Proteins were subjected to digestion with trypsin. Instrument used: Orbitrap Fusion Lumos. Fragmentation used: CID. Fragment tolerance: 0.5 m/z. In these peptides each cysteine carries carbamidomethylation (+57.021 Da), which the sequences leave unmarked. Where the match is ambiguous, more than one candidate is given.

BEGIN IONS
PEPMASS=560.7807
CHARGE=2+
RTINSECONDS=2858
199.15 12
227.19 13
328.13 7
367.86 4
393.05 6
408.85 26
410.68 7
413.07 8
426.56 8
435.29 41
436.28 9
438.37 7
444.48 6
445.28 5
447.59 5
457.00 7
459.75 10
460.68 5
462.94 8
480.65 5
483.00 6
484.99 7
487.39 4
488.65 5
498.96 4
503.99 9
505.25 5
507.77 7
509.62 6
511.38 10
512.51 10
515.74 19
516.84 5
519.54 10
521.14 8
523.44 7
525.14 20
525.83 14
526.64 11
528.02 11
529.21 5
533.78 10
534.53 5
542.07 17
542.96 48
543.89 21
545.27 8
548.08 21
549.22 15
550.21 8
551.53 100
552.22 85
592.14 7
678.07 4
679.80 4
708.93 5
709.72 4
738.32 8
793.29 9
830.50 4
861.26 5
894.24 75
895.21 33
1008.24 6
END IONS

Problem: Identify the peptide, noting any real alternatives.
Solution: ILTDEECIK [confident]

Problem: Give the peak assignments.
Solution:
- a2, 199.15
- b2, 227.19
- b3, 328.13
- prec-H2O++, 551.53
- y6, 793.29
- b7, 861.26
- y7, 894.24
- y7 isotope, 895.21

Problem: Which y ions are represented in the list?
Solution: y6 and y7.

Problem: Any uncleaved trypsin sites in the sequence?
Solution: Zero missed sites.

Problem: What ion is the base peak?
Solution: The peak at m/z 551.53 belongs to prec-H2O++, i.e. the whole peptide after loss of water.